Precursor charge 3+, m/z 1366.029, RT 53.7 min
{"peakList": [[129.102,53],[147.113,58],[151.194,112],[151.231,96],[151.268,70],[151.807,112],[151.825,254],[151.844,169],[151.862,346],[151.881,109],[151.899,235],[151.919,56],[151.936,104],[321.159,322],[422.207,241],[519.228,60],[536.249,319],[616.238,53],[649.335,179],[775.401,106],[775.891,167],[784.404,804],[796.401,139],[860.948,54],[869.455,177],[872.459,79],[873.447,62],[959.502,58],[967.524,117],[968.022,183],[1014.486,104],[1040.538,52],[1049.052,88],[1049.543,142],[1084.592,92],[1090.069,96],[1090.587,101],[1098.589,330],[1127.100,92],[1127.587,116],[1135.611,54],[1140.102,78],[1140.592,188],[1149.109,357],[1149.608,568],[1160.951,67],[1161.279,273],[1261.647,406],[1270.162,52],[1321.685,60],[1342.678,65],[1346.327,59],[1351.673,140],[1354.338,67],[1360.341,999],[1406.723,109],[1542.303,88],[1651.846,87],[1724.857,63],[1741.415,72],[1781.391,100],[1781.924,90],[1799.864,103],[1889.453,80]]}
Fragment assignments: 129.102 = y(1)-H2O; 147.113 = y(1); 321.159 = y(2); 422.207 = y(3); 519.228 = y(4)-NH3; 536.249 = y(4); 616.238 = b(5); 649.335 = y(5); 775.401 = b(14)-H2O^2; 775.891 = b(14)-NH3^2; 784.404 = b(14)^2; 796.401 = y(6); 860.948 = b(16)-NH3^2; 869.455 = b(16)^2; 967.524 = b(18)^2; 968.022 = b(18)^2 iso1; 1014.486 = y(8); 1040.538 = b(19)-NH3^2; 1049.052 = b(19)^2; 1090.069 = b(20)-NH3^2; 1098.589 = b(20)^2; 1140.102 = b(21)-H2O^2; 1140.592 = b(21)-NH3^2; 1149.109 = b(21)^2; 1149.608 = b(21)^2 iso1; 1321.685 = b(12)-H2O; 1360.341 = parent-NH3^3; 1799.864 = y(17)
First choice: QADWDAALRGVRLDGLPVYVTPGSCGLGTLSMFLNTC[Propionamide]K, uncertain, 40%
Precursor neutral mass: 4095.065 Da

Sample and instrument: organism=Akkermansia muciniphila ATCC BAA-835. Experimental condition: strain: MucT (ATCC BAA-835); material: cells; medium: basal medium; treatment: vehicle control; time: 12 h. The protein sample was treated with trypsin for digestion. The measurements used Orbitrap Exploris 480 as the mass spectrometer and HCD for fragmentation.